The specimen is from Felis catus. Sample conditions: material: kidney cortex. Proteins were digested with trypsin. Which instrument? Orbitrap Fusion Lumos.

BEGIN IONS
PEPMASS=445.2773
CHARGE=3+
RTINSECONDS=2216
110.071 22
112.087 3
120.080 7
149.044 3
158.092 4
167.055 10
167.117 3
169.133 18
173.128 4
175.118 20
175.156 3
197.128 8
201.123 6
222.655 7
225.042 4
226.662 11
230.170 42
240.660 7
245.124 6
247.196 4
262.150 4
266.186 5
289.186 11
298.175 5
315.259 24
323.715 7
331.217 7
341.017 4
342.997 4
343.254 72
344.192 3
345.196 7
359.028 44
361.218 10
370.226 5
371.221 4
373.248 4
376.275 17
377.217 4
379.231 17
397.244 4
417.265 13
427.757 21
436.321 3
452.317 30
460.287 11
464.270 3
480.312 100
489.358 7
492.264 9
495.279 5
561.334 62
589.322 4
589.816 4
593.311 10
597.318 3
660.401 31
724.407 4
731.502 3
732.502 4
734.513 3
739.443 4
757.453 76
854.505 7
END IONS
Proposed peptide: [+229.1629]-LHPPVTVVSR [almost certain, 99%]
Calculated monoisotopic mass: 1332.8081 Da | Precursor mass error: +1.5 ppm | Intensity explained: 73% | Bond coverage: 9 of 9 | Species: Felis catus | Neutral mass: 1332.810 Da | Residues the ladder does not order: none
Ions assigned:
110.071: imm H
112.087: imm R-NH3
158.092: y1-NH3
169.133: internal PV-CO
173.128: internal VT-CO
175.118: y1
197.128: internal PV
201.123: internal VT
230.170: tag ion
240.660: b2++
245.124: y2-NH3
262.150: y2
289.186: b3++
298.175: internal PVT
315.259: a1
343.254: b1
344.192: y3-NH3
361.218: y3
370.226: y7-H2O++
379.231: y7++
397.244: internal PVTV
427.757: y8++
452.317: a2
460.287: y4
480.312: b2
561.334: y5
660.401: y6
739.443: y7-H2O
757.453: y7
854.505: y8